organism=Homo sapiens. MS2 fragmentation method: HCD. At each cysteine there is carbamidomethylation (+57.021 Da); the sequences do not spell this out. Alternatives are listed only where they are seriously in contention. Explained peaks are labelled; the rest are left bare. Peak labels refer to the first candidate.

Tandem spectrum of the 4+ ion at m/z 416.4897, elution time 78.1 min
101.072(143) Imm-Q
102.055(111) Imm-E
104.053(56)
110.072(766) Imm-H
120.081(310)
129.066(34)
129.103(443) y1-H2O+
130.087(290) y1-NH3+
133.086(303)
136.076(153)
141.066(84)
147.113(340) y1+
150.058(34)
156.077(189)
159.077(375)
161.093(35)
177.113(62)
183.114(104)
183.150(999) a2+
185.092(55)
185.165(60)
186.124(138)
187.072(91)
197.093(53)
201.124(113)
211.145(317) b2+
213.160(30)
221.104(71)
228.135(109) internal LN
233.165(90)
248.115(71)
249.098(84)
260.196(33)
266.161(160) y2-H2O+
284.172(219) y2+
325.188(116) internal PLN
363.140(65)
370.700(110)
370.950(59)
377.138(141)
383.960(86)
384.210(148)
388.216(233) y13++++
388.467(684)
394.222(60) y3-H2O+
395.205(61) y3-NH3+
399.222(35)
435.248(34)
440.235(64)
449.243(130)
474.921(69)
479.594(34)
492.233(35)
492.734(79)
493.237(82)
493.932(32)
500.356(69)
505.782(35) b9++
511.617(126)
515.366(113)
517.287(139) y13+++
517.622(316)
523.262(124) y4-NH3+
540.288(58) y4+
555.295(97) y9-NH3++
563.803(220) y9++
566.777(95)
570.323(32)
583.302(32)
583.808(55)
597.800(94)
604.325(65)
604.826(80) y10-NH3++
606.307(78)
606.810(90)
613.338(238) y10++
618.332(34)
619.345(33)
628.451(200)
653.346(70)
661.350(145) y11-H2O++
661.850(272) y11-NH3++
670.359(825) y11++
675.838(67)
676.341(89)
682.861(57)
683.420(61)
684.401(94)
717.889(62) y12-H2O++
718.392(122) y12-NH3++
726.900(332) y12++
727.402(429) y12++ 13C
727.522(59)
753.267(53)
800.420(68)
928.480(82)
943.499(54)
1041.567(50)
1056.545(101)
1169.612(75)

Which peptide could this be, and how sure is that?
LPLNVSRETLQQHK
Estimated confidence: 99%